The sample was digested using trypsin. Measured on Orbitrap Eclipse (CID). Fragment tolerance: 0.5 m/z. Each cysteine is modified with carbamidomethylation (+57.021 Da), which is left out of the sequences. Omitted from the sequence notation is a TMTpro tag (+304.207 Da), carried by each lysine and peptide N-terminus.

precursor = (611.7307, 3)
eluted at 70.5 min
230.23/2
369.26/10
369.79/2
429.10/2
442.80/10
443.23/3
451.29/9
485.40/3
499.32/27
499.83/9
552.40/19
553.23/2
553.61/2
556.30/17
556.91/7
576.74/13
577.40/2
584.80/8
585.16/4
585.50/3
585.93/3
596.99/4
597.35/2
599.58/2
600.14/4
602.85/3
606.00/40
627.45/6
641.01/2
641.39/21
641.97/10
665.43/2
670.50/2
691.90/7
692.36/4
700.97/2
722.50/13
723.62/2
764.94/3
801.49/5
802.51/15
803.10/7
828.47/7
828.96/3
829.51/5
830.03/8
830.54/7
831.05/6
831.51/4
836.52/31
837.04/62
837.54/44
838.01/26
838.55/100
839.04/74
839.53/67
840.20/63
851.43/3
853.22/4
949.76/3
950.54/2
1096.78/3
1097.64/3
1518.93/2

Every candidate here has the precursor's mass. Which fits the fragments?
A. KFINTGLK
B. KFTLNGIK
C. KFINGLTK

Select C (KFINGLTK). Match counts for b and y ions: 10 for A, 6 for B and 14 for C.

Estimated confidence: almost certain, 99%
Fragment ions:
* 451.29 = y(1)
* 552.40 = y(2)
* 665.43 = y(3)
* 722.50 = y(4)
* 836.52 = y(5)
* 949.76 = y(6)
* 1096.78 = y(7)
* 369.26 = b(1)^2+
* 442.80 = b(2)^2+
* 499.32 = b(3)^2+
* 556.30 = b(4)^2+
* 584.80 = b(5)^2+
* 641.39 = b(6)^2+
* 691.90 = b(7)^2+
* 606.00 = parent-H2O^3+
* 553.23 = y(2) iso1
* 723.62 = y(4) iso1
* 1097.64 = y(7) iso1